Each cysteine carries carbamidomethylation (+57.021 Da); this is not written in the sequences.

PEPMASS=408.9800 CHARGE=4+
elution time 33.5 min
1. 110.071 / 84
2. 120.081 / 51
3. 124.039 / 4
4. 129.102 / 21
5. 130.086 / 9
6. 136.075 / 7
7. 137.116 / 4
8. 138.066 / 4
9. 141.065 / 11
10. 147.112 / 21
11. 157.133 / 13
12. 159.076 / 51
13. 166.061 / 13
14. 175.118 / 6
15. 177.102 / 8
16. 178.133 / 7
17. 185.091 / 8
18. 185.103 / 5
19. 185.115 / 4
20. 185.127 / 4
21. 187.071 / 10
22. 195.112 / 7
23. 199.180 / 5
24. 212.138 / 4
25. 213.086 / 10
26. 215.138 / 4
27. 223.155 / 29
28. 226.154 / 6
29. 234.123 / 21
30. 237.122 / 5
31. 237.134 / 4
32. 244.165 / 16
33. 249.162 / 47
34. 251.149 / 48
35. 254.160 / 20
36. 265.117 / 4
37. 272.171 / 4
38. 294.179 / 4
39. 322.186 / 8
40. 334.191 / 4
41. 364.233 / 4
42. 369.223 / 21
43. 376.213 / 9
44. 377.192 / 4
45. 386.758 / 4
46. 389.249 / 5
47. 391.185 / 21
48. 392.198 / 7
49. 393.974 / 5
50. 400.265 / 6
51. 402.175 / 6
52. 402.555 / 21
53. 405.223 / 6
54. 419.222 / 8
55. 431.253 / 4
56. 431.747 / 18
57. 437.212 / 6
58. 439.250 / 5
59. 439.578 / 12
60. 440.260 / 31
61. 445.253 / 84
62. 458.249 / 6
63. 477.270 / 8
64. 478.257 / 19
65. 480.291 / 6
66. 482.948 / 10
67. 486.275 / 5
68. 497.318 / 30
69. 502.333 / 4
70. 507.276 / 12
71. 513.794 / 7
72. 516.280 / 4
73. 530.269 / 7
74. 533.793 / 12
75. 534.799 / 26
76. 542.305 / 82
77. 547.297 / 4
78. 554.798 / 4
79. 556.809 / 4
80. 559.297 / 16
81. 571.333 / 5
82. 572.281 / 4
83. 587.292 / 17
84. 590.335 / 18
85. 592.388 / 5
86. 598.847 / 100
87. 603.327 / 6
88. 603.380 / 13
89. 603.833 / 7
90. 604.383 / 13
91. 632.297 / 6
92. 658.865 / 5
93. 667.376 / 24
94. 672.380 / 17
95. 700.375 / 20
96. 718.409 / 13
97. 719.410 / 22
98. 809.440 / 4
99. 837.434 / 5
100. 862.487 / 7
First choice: DALHLGFPREPRPK, probability 0.99
Modified residues: none | Elemental formula: C74H117N23O19 | Error: +0.8 ppm | Matched intensity: 63% | Measured neutral mass: 1631.891 Da
Fragment assignments: y10 2+ 598.847, immonium H 110.071, y11 3+ 445.253, y9 2+ 542.305, immonium F 120.081, a2 159.076, int(LH) 251.149, y4 2+ 249.162, y7 2+ 440.260, y4 497.318, int(LH-CO) 223.155, y11 2+ 667.376, y1 147.112, y1-H2O 129.102, int(PR) 254.160, y10-NH3 2+ 590.335, y7-NH3 2+ 431.747, y2 244.165, int(AL-CO) 157.133, y9-NH3 2+ 533.793, y12 3+ 482.948, b2 187.071, y1-NH3 130.086, int(ALH) 322.186, int(FPRE) 530.269, y8 2+ 513.794, y7-NH3 862.487, b4 437.212, int(GFPR) 458.249, y2-H2O 226.154, y3 400.265, y4-NH3 480.291, y11-NH3 2+ 658.865, int(AL) 185.127, y11 4+ 334.191, int(LHL) 364.233, y7-H2O 2+ 431.253

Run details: Biological source: Homo sapiens. Sample details: strain: HEK293; material: cells; extract: total proteome; method: SILAC labelling; fraction: 06. The protease here was trypsin. Note that fragmentation was by HCD.